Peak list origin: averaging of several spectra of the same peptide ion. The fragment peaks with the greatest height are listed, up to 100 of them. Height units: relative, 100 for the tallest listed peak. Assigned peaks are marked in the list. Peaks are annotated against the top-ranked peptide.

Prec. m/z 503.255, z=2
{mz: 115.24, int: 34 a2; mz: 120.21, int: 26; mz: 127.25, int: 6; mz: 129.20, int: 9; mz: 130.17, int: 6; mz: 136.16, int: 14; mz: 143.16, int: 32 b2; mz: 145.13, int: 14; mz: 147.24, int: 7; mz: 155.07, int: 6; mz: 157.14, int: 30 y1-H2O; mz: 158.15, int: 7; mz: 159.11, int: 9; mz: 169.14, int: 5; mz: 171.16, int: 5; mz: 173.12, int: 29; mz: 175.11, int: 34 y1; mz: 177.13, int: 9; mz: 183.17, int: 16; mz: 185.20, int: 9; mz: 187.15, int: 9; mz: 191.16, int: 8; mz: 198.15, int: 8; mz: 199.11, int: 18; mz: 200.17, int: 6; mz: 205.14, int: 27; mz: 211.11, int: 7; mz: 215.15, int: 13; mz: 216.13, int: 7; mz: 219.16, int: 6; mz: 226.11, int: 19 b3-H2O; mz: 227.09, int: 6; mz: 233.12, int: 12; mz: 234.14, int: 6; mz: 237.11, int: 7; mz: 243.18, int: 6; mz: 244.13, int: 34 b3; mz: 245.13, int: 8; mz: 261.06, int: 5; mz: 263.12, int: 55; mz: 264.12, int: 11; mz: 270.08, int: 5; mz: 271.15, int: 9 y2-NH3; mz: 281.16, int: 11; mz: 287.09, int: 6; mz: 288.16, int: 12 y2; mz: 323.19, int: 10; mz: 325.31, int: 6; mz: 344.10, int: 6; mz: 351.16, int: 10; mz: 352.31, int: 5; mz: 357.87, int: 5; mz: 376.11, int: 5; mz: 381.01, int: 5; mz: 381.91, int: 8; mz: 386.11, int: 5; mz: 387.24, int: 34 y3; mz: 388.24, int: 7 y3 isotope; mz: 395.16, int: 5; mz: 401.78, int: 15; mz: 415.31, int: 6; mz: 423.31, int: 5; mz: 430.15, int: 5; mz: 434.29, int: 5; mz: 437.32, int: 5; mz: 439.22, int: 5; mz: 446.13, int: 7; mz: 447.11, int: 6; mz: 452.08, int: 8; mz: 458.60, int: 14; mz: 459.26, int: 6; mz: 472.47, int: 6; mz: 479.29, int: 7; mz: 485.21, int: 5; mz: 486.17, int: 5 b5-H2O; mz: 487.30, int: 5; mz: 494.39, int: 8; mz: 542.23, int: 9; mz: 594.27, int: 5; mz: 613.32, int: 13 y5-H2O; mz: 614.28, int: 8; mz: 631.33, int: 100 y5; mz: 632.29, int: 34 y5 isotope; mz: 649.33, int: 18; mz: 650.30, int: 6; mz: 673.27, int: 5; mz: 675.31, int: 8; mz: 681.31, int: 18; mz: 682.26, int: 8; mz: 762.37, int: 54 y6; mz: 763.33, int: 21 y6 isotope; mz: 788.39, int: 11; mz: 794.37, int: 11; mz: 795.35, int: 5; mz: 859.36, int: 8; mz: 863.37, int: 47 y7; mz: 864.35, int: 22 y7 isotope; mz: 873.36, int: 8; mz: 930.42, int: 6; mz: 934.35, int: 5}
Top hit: AATMEDVLR
Estimated confidence: 99%
Modifications: none
Elemental formula: C41H72N12O15S
Intensity explained: 42%
Backbone bonds with an ion: 6 of 8
Order taken from the database: E5-D6

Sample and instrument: The sample analysed here came from Zea mays. MS/MS fragmentation: HCD. Fragments were measured at unit resolution, so match them within 0.5 m/z.